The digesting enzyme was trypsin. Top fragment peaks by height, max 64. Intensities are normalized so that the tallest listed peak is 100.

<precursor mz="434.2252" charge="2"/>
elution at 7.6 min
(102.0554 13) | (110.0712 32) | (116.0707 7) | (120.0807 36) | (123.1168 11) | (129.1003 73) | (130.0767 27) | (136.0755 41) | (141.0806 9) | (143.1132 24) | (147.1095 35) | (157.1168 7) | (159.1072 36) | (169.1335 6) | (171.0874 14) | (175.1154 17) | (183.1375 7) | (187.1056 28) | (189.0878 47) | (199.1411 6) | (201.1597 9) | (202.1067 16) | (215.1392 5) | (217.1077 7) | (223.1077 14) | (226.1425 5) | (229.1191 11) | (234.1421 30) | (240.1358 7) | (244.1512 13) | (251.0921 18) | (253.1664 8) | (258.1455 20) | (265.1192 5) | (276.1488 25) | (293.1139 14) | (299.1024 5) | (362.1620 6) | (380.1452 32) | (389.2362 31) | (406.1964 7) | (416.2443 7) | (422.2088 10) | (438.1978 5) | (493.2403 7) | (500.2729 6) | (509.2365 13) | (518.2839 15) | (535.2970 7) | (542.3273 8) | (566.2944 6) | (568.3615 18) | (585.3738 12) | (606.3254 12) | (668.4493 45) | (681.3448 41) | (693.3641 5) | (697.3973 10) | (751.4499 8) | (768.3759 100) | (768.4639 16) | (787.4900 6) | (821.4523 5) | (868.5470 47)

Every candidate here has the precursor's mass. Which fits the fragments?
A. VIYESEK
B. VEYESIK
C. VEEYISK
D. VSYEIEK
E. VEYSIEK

Option D.

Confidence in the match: very likely, 95%
Assignments: 102.06 [immonium E]; 129.10 [y1-H2O]; 136.08 [immonium Y]; 187.11 [b2]; 258.15 [y2-H2O]; 380.15 [int(SYE)]; 389.24 [y3]; 406.20 [int(YEI)]; 500.27 [y4-H2O]; 518.28 [y4]; 681.34 [y5]; 768.38 [y6]